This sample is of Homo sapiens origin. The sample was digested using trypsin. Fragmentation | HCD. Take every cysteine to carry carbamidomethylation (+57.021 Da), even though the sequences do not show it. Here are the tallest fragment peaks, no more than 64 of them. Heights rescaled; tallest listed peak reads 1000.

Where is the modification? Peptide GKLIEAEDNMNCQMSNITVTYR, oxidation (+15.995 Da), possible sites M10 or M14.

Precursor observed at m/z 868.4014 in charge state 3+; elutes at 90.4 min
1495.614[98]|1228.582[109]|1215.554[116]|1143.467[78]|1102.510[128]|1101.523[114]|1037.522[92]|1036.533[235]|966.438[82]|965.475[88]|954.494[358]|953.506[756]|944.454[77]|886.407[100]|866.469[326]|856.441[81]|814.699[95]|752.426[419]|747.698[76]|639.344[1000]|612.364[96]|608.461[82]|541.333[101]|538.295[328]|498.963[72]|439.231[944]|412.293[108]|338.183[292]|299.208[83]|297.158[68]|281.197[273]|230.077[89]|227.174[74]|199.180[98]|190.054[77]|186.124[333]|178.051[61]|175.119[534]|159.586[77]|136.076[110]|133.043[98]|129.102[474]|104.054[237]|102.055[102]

The modification is placed on M14, which gives GKLIEAEDNMNCQM(ox)SNITVTYR. A fit to b10 at 1101.523, b11 at 1215.554 and y10 at 1228.582 is obtained with M14 and not with M10.

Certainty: confident, 98%
Peak assignments:
m/z 102.055: immonium E
m/z 104.054: immonium M
m/z 133.043: immonium C(cam)
m/z 136.076: immonium Y
m/z 175.119: y1
m/z 186.124: b2
m/z 199.180: internal LI-CO
m/z 227.174: internal LI
m/z 230.077: internal DN
m/z 281.197: b3-H2O
m/z 299.208: b3
m/z 338.183: y2
m/z 412.293: b4
m/z 439.231: y3
m/z 538.295: y4
m/z 541.333: b5
m/z 612.364: b6
m/z 639.344: y5
m/z 752.426: y6
m/z 856.441: b8
m/z 866.469: y7
m/z 953.506: y8
m/z 1036.533: y9-CH4SO
m/z 1101.523: b10
m/z 1215.554: b11
m/z 1228.582: y10